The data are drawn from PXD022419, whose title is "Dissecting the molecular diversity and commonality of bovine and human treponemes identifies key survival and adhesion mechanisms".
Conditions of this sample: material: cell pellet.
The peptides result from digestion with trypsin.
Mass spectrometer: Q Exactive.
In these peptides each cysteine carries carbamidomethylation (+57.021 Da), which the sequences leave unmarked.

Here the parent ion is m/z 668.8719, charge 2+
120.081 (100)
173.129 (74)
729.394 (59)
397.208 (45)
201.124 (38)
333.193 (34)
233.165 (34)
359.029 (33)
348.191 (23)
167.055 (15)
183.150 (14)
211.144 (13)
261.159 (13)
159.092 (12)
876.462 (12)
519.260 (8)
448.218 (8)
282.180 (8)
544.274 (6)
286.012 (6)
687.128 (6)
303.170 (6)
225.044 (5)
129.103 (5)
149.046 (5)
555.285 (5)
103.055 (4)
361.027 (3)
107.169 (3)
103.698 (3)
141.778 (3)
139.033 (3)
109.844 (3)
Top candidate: SLFLFPLADWK
Assignment confidence: confident
PTMs: none | Calculated monoisotopic mass: 1335.7227 Da | Error: +4.9 ppm | Backbone bonds with an ion: 7 of 10 | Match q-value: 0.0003 | Protein match: Uncharacterized protein (HMPREF9195_00473, A0AA87TFP1) | Order taken from the database: S1-L2, P6-L7, W10-K11
Assignments: [(120.081, "immonium F"), (129.103, "y1-H2O"), (159.092, "immonium W"), (173.129, "a2"), (183.150, "internal PL-CO"), (201.124, "b2"), (211.144, "internal PL"), (233.165, "internal LF-CO"), (261.159, "internal LF"), (282.180, "internal PLA"), (333.193, "y2"), (348.191, "b3"), (397.208, "internal PLAD"), (448.218, "y3"), (519.260, "y4"), (729.394, "y6"), (876.462, "y7")]